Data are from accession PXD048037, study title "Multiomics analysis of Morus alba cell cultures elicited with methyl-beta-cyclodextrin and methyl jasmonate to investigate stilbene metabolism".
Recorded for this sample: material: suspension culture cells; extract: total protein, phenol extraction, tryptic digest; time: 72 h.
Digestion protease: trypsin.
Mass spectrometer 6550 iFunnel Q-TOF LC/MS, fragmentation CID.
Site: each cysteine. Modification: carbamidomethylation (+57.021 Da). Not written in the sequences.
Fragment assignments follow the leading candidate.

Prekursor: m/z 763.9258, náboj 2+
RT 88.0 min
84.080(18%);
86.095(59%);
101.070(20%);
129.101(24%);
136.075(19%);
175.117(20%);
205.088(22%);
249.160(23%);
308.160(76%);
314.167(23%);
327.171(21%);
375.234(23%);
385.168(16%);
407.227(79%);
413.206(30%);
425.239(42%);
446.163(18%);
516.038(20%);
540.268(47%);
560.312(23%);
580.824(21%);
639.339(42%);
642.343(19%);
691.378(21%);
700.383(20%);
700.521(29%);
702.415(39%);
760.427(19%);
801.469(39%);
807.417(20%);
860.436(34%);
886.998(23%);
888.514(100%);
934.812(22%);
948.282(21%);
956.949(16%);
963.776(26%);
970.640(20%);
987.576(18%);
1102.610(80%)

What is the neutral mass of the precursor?
Neutral mass: 1525.837 Da; formula: (m/z − 1.00728) × 2.

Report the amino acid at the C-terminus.
Arginine, i.e. R.

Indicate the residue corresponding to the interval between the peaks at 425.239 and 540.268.
Taking the difference yields 115.029, in agreement with aspartate (D), residue mass 115.027.

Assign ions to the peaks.
175.117 y1 +R, 375.234 y3 +TV, 702.415 y6 +VDL, 801.469 y7 +V, 888.514 y8 +S, 987.576 y9 +V, 1102.610 y10 +D, 700.383 y13^2 +PTV, 425.239 b4, 540.268 b5 +D, 639.339 b6 +V, 691.378 y13-H2O^2, 308.160 b3-H2O, 407.227 b4-H2O, 807.417 b8-H2O, 86.095 Imm-L/I

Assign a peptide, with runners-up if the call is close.
  [+27.9949]-VPTVDVSVVDLTVR - good

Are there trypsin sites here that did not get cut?
No, none.

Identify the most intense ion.
The ion y8 gives the peak at m/z 888.514; it corresponds to the last 8 residues (SVVDLTVR), charge 1+.

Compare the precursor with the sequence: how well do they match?
+1.2 ppm, based on a calculated m/z of 763.9249.

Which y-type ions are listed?
y1, y3, y6, y7, y8, y9, y10 and y13.